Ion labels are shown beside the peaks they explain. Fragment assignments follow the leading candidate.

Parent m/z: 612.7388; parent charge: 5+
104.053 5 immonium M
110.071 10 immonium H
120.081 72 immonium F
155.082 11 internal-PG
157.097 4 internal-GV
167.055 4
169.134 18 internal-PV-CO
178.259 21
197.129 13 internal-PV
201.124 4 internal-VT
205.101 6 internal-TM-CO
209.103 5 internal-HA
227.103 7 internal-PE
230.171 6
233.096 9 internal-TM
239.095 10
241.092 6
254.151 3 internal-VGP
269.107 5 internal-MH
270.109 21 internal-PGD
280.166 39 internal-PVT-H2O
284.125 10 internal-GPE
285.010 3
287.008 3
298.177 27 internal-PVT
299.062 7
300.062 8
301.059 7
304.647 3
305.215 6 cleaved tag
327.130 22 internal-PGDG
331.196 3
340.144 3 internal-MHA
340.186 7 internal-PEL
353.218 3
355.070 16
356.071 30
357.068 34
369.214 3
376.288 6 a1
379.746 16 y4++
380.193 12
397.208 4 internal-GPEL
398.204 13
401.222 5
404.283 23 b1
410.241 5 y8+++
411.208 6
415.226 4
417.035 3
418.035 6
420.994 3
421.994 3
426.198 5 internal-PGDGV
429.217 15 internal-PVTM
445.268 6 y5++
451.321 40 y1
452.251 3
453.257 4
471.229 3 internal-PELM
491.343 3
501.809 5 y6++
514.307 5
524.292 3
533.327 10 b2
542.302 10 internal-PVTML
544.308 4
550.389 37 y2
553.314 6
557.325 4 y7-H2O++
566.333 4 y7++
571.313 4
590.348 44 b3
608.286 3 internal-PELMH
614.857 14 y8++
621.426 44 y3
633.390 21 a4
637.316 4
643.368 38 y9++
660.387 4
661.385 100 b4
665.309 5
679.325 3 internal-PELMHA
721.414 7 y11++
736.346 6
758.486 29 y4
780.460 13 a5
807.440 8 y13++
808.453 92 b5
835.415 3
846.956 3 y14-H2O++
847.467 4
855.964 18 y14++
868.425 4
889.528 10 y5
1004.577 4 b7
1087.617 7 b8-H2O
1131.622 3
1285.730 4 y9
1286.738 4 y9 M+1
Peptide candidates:
* (+304.21)-VEGAFPVTMLPGDGVGPELMHAVK(+304.21) | 99%
Modified residues: a TMTpro tag on the N-terminus and a TMTpro tag on K24; Formula: C126[13C]14H225N29[15N]4O38S2; Bond coverage: 18 of 23; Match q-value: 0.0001; Source protein: Isocitrate dehydrogenase [NAD] subunit, mitochondrial (Idh3b, Q91VA7); Location: 44-67; Taxon: Mus musculus; Neutral mass: 3058.658 Da; Order taken from the database: P6-V7, T8-L10, G12-D13, G14-V15

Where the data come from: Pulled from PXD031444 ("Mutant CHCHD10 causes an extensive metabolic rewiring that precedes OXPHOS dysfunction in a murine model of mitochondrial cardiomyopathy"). Derived from Mus musculus. Enzymatic digestion was performed using trypsin. The mass spectrometer used was Orbitrap Fusion Lumos, with HCD as the fragmentation method.